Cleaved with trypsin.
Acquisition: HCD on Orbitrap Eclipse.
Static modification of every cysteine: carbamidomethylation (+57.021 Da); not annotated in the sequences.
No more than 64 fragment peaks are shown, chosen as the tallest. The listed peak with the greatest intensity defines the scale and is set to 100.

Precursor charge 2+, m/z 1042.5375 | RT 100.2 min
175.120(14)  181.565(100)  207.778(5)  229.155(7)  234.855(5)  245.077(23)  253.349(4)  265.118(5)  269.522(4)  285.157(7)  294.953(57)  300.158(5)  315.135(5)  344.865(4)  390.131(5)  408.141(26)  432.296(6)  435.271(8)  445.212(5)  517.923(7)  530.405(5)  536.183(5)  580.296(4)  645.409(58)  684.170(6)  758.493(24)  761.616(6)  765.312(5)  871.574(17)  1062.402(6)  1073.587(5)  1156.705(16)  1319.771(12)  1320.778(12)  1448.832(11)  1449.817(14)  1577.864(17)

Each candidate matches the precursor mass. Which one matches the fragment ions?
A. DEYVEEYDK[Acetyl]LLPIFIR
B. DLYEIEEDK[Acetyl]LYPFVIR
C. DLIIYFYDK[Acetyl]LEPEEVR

A
Matched b and y ions by option: 11 for A, 1 for B and 1 for C.

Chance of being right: 0.99
Peak annotations: y1 at 175.120 | b2 at 245.077 | b3-H2O at 390.131 | b3 at 408.141 | y3 at 435.271 | y5 at 645.409 | y6 at 758.493 | y7 at 871.574 | y9 at 1156.705 | y10 at 1319.771 | y10 13C at 1320.778 | y11 at 1448.832 | y12 at 1577.864